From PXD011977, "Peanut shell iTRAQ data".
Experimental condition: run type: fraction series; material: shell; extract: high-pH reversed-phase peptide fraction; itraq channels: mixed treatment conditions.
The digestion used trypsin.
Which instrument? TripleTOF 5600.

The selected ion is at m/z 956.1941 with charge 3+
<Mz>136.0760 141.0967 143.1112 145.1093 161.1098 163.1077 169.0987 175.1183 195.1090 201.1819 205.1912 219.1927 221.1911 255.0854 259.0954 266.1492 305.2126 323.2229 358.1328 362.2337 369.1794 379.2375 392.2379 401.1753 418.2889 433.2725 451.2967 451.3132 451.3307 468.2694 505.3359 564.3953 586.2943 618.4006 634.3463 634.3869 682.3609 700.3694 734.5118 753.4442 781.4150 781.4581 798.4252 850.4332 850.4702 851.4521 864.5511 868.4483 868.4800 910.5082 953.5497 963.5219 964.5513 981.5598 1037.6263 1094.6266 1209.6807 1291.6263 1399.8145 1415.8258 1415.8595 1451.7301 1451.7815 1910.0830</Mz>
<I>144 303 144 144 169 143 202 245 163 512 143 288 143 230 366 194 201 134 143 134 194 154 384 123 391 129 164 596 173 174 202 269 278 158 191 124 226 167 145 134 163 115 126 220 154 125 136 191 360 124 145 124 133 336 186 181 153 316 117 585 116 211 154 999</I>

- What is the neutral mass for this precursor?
  M = (m/z − 1.00728) × 3 = 2865.560 Da.

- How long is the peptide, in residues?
  Residues: 21.

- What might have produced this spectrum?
  [iTRAQ8plex]-LSEFSIINQDPPALSSEAVIK[iTRAQ8plex] (confidence 99%)

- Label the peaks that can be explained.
  y1 +K[iTRAQ8plex]: 451.3132
y2 +I: 564.3953
y4 +AV: 734.5118
y7 +SSE: 1037.6263
y11: 1415.8258
b1 +[iTRAQ8plex]-L: 418.2889
b2 +S: 505.3359
b5 +EFS: 868.4800
b6 +I: 981.5598
b7 +I: 1094.6266
b10 +NQD: 1451.7815
b5-H2O: 850.4702
PPA internal: 266.1492
PPAL internal: 379.2375
whole tag: 305.2126

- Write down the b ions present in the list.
  b1, b2, b5, b6, b7 and b10.